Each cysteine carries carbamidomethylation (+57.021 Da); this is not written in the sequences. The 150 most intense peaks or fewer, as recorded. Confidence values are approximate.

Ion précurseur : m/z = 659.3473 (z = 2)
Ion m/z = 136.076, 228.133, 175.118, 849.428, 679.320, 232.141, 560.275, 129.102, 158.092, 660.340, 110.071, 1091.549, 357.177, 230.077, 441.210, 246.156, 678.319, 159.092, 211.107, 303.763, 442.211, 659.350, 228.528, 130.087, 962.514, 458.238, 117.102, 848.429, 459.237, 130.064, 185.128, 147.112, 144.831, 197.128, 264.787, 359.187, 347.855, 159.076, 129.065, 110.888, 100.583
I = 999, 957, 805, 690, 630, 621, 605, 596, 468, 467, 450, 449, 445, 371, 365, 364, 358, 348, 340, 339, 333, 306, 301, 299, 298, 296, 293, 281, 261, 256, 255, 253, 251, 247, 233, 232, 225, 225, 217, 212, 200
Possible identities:
  VQELAVGYPEGR, probability 90%
Modifications: none; Molecular formula: C58H92N16O19; Calculated monoisotopic mass: 1316.6725 Da; Precursor error: +5.7 ppm; Cleavages seen: 7 of 11; Source protein: LD05256p (Ntan1, Q8MSD1); Location: 110-121; Neutral mass: 1316.680 Da; Order not fixed by the main ion series: V1-Q2, A5-V6, G7-Y8, P9-E10
Assignments:
136.076  imm Y
158.092  y1-NH3
175.118  y1
185.128  LA internal
211.107  b2-NH3
228.133  b2
232.141  y2
357.177  b3
441.210  y4-NH3
458.238  y4
678.319  y6
848.429  y8

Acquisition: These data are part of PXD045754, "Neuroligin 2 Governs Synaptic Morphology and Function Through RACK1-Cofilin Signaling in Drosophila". The analysed material came from Drosophila melanogaster. Experimental condition: extract: affinity pull-down. Cleaved with trypsin. Note that the data were acquired on Q Exactive with HCD fragmentation.